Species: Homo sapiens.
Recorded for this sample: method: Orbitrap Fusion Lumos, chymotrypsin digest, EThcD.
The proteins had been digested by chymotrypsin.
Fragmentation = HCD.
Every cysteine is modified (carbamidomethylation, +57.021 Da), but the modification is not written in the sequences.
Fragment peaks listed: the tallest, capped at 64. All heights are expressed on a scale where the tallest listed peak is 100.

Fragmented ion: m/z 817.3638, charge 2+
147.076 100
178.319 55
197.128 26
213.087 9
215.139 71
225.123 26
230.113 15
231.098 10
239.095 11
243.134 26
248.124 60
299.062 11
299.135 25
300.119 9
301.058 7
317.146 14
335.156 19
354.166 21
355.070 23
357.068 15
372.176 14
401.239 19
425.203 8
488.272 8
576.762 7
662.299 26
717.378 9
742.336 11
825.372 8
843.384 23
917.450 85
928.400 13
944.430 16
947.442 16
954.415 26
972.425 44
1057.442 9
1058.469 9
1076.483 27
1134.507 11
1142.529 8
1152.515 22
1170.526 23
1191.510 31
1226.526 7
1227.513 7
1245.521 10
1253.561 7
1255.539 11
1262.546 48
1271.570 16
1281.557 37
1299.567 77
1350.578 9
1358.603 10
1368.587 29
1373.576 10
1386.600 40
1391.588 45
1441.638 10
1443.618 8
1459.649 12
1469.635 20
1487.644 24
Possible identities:
* ELEADEREPTESTQ [0.99]
Formula: C65H104N18O31 | Explained intensity: 71% | Cleavages seen: 11 of 13 | Protein: Angiotensinogen (AGT, P01019) | Neutral mass: 1632.713 Da | Stretches of unproven order: E1-L2, P9-T10
Fragment ions: [(147.076, "y1"), (248.124, "y2"), (335.156, "y3"), (662.299, "y6"), (947.442, "y8"), (1076.483, "y9"), (1191.510, "y10"), (1262.546, "y11"), (1391.588, "y12"), (243.134, "b2"), (372.176, "b3"), (843.384, "b7"), (972.425, "b8"), (1170.526, "b10"), (1299.567, "b11"), (1386.600, "b12"), (1487.644, "b13"), (230.113, "y2-H2O"), (231.098, "y2-NH3"), (317.146, "y3-H2O"), (1058.469, "y9-H2O"), (1245.521, "y11-NH3"), (1373.576, "y12-H2O"), (225.123, "b2-H2O"), (354.166, "b3-H2O"), (425.203, "b4-H2O"), (825.372, "b7-H2O"), (954.415, "b8-H2O"), (1152.515, "b10-H2O"), (576.762, "b10-H2O(2+)"), (1281.557, "b11-H2O"), (1368.587, "b12-H2O"), (1469.635, "b13-H2O"), (215.139, "a2"), (944.430, "a8"), (1142.529, "a10"), (1271.570, "a11"), (1358.603, "a12"), (1459.649, "a13")]